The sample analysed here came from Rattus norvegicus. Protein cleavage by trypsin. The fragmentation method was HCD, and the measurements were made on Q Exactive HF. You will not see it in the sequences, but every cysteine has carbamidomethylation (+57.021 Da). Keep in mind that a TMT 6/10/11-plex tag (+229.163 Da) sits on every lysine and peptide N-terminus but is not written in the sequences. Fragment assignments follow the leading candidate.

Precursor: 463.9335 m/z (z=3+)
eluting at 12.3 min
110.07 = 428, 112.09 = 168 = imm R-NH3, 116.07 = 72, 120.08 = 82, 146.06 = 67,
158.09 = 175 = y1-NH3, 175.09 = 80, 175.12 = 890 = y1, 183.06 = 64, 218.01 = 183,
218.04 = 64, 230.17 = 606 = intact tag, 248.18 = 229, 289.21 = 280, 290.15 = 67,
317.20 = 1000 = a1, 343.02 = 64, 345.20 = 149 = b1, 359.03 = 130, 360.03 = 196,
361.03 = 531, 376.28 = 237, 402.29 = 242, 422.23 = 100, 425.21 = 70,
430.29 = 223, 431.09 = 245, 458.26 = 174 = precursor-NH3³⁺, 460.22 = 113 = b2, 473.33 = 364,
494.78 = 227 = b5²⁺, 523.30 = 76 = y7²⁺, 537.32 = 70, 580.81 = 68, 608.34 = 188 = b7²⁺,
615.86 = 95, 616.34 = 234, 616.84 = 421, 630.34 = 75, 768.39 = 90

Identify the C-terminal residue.
R, arginine.

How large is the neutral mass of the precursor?
In daltons, 1388.779, from (m/z − 1.00728) × 3.

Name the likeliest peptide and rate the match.
* DDKGNLNR (0.95)

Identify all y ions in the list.
y1 and y7.

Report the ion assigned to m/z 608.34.
At m/z 608.34 the ion is b7²⁺, which denotes the first 7 residues (DDKGNLN), charge 2+.

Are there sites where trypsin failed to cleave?
1; cleavage was missed after K3.

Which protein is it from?
Vacuolar protein sorting-associated protein 28 homolog (Vps28, B5DEN9), residues 127 to 134 (shared; other genes: 1).